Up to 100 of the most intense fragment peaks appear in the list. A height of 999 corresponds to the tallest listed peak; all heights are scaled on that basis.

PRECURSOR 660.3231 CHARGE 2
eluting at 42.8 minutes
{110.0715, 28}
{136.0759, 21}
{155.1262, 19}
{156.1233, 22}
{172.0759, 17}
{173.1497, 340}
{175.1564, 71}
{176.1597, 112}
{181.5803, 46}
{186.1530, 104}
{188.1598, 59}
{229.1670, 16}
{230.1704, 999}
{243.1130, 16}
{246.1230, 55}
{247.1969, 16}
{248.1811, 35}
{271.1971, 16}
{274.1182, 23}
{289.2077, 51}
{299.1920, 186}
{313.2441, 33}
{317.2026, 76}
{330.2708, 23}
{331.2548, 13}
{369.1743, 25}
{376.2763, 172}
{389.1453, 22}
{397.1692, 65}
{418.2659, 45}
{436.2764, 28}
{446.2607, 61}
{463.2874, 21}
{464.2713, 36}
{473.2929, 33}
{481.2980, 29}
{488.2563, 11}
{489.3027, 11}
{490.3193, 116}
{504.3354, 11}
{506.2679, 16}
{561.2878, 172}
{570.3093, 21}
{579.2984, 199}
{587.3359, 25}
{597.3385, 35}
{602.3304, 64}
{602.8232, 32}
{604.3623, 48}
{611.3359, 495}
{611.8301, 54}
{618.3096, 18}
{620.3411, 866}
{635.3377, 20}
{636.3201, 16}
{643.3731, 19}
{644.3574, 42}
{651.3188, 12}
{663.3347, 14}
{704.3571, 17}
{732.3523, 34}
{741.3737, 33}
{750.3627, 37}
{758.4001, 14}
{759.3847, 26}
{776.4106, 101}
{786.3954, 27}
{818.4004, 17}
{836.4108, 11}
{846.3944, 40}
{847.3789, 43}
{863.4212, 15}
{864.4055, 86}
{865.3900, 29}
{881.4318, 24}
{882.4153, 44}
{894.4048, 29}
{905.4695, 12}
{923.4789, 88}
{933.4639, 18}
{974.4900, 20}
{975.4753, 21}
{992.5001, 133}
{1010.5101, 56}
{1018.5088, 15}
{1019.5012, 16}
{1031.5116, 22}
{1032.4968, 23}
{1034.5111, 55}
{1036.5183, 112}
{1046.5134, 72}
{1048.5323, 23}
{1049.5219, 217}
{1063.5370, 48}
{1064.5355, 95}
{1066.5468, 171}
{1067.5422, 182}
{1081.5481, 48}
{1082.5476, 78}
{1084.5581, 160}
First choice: [TMT6plex]-S[Phospho]FDGNNK[TMT6plex] - secure
Precursor mass error: -0.6 ppm; Backbone bonds with an ion: 5 of 6; From protein: Uncharacterized protein (PF3D7_0914500, Q8I307); Observed mass: 1318.632 Da; Residues the ladder does not order: D3-G4
Fragment annotation: 230.1704 [tag ion] | 369.1743 [a1] | 376.2763 [y1] | 397.1692 [b1] | 446.2607 [b2-H3PO4] | 473.2929 [y2-NH3] | 490.3193 [y2] | 561.2878 [b3-H3PO4] | 587.3359 [y3-NH3] | 604.3623 [y3] | 611.3359 [p-H3PO4++] | 618.3096 [b4-H3PO4] | 643.3731 [y4-H2O] | 644.3574 [y4-NH3] | 651.3188 [p-H2O++] | 732.3523 [b5-H3PO4] | 758.4001 [y5-H2O] | 759.3847 [y5-NH3] | 776.4106 [y5] | 846.3944 [b6-H3PO4] | 905.4695 [y6-H2O] | 923.4789 [y6]

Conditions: Taxonomy: Plasmodium falciparum 3D7. Conditions of this sample: strain: 3D7 DiCre PP7-HA:loxP; material: schizonts (saponin-lysed parasite pellet); medium: RPMI 1640 with Albumax II in human erythrocytes; extract: SMOAC phosphopeptide enrichment, basic reversed-phase fractionation; tmt channels: vehicle (DMSO) vs rapamycin-induced PP7 disruption, 5 each; fraction: fraction 4. Proteins were cut into peptides with trypsin. Acquisition: HCD on Orbitrap Eclipse.